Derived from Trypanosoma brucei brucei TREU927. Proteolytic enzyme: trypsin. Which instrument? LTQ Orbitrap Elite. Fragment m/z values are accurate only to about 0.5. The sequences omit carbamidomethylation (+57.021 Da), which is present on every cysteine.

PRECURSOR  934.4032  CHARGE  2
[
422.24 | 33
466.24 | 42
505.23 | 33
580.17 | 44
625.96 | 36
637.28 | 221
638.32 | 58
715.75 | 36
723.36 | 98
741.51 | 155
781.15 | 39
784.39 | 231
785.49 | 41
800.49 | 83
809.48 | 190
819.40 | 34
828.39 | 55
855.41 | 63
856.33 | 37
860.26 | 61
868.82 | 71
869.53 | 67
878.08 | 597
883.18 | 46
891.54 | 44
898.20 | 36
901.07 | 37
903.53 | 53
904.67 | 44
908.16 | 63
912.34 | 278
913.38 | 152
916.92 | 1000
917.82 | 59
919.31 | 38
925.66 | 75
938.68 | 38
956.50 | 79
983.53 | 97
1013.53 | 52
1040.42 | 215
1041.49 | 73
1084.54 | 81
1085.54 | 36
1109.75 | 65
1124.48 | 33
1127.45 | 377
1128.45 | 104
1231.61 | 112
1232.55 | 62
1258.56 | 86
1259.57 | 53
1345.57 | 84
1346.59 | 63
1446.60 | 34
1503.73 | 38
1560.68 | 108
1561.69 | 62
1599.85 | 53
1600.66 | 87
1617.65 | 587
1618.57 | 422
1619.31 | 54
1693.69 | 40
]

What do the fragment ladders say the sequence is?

The precursor ion at m/z 934.4032 carries charge 2+, so its neutral mass is 1866.792 Da.

Stepping through the y ions from the C-terminus, beginning from water plus a proton (19.018):
y(n) 466.24: +447.22 = unidentified residues
y(n) 580.17: +113.93 = N
y(n) 637.28: +57.11 = G
y(n) 784.39: +147.11 = F
y(n) 855.41: +71.02 = A
y(n) 912.34: +56.93 = G
y(n) 983.53: +71.19 = A
y(n) 1040.42: +56.89 = G
y(n) 1127.45: +87.03 = S
y(n) 1258.56: +131.11 = M
y(n) 1345.57: +87.01 = S
y(n) 1446.60: +101.03 = T
y(n) 1503.73: +57.13 = G
y(n) 1560.68: +56.95 = G
y(n) 1617.65: +56.97 = G
The last y ion falls 250.15 short of MH+, which corresponds to tentatively H + L/I, or S + Y, order unknown

The b ions, taken from the N-terminus, build up from a proton (1.007):
b(n) 422.24: +421.23 = unidentified residues
b(n) 741.51: +319.27 = tentatively R + Y, order unknown
b(n) 828.39: +86.88 = S
b(n) 956.50: +128.11 = tentatively K/Q, or A + G, order unknown
b(n) 1013.53: +57.03 = G
b(n) 1084.54: +71.01 = A
b(n) 1231.61: +147.07 = F
b(n) 1693.69: +462.08 = unidentified residues
Interval from the last b ion to the full peptide (MH+ less H2O): 156.10 = R

Between the cleavages of b 1693.69 and y 466.24, by the precursor mass: 291.12 = tentatively C(+57.02) + M, or K/Q + Y, order unknown

Putting the steps together: (250.15 Da)GGGTSMSGAGAFGN(291.12 Da)R. This is not a full sequence.

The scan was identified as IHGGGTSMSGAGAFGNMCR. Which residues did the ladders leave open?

Gap 250.15 -> IH (250.143)
Gap 291.12 -> MC(cam) (291.071)
The peptide's calculated mass is 1866.792 Da.

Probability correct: 99%
Annotated peaks: 466.24 (y3 +MCR), 580.17 (y4 +N), 637.28 (y5 +G), 784.39 (y6 +F), 855.41 (y7 +A), 912.34 (y8 +G), 983.53 (y9 +A), 1040.42 (y10 +G), 1127.45 (y11 +S), 1258.56 (y12 +M), 1345.57 (y13 +S), 1446.60 (y14 +T), 1503.73 (y15 +G), 1560.68 (y16 +G), 1617.65 (y17 +G), 809.48 (y17++), 878.08 (y18++ +H), 422.24 (b5), 741.51 (b8 +TSM), 828.39 (b9 +S), 956.50 (b11 +GA), 1013.53 (b12 +G), 1084.54 (b13 +A), 1231.61 (b14 +F), 1693.69 (b18), 1600.66 (y17-NH3), 505.23 (b6-H2O), 723.36 (b8-H2O), 800.49 (y17-H2O++ or a9), 638.32 (y5 iso1), 785.49 (y6 iso1), 856.33 (y7 iso1), 913.38 (y8 iso1), 1041.49 (y10 iso1), 1085.54 (b13 iso1), 1128.45 (y11 iso1), 1232.55 (b14 iso1), 1259.57 (y12 iso1), 1346.59 (y13 iso1), 1561.69 (y16 iso1), 1618.57 (y17 iso1)